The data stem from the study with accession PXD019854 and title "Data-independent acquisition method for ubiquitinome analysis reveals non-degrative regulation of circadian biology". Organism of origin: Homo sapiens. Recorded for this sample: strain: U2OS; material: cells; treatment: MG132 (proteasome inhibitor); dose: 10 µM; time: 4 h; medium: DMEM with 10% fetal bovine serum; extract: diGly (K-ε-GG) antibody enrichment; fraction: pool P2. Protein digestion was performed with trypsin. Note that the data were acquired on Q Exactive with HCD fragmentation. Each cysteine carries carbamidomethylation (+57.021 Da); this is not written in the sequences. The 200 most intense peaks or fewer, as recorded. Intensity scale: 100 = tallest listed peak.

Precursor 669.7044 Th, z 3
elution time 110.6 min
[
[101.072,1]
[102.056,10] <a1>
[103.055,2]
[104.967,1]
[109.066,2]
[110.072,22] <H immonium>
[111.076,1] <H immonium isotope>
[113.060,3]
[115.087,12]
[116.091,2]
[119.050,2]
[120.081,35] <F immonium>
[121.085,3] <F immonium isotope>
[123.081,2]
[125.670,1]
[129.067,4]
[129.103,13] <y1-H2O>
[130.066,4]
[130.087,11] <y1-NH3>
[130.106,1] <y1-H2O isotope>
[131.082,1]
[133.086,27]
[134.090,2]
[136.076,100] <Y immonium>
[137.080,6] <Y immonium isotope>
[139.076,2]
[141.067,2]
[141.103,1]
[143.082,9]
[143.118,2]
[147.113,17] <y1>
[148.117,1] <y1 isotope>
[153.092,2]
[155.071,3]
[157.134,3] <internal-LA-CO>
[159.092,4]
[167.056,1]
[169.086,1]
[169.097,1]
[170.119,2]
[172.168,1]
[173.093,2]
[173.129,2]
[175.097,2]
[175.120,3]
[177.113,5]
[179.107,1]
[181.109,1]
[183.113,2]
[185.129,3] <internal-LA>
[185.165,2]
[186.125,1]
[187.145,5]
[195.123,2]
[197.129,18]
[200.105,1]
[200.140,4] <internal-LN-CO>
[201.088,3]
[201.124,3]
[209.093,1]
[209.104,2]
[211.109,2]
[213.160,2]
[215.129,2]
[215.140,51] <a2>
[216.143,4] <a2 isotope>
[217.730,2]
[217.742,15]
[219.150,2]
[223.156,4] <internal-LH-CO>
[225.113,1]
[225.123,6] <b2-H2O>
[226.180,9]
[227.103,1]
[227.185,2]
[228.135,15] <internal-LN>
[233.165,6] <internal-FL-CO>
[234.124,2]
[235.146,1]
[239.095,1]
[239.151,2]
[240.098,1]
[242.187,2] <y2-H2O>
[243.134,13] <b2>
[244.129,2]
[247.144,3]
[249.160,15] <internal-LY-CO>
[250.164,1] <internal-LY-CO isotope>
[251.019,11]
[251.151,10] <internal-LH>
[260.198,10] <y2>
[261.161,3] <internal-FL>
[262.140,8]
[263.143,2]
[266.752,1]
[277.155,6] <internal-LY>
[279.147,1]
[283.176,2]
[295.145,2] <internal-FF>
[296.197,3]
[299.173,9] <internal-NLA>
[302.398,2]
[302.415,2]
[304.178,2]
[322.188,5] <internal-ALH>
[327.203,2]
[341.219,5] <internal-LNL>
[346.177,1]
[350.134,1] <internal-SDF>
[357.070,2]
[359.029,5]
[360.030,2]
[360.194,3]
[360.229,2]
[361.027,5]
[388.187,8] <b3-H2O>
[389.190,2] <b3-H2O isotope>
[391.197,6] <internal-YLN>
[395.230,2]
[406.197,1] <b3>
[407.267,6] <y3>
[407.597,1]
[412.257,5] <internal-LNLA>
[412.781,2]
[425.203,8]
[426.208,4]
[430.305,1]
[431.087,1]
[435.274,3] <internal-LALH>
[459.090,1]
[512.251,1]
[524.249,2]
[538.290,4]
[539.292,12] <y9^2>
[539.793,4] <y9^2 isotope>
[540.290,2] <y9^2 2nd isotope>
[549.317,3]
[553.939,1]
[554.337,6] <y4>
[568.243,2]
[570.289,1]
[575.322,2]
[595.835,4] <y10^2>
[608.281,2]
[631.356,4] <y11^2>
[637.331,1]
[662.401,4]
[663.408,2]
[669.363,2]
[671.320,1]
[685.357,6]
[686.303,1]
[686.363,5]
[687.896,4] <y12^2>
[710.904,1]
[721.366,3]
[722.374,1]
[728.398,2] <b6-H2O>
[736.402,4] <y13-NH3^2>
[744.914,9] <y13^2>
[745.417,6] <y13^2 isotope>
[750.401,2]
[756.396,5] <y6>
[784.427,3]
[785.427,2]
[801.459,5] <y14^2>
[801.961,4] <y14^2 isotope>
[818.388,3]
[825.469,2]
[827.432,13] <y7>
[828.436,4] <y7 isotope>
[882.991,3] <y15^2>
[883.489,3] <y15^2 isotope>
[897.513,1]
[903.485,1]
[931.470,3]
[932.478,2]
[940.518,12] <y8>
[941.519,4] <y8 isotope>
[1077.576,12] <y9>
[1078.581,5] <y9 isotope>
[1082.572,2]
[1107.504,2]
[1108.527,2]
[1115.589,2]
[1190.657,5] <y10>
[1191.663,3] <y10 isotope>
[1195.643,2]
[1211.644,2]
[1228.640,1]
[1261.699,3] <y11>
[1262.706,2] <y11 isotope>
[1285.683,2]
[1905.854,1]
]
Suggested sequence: ELYLNLALHLASDFFLK - secure
Elemental formula: C97H147N21O25 | Theoretical neutral mass: 2006.0877 Da | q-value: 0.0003 | Protein: Sister chromatid cohesion protein PDS5 homolog B (PDS5B, Q9NTI5) | Organism: Homo sapiens | Observed mass: 2006.091 Da
Probably mixed in: AAEQAHLWAELVFLYDK/3 at m/z 668.68, with b2 143.082, y2 262.140, y3 425.203, y4 538.290, b6 608.281, y5 685.357, b7 721.366, y6 784.427, y7 897.513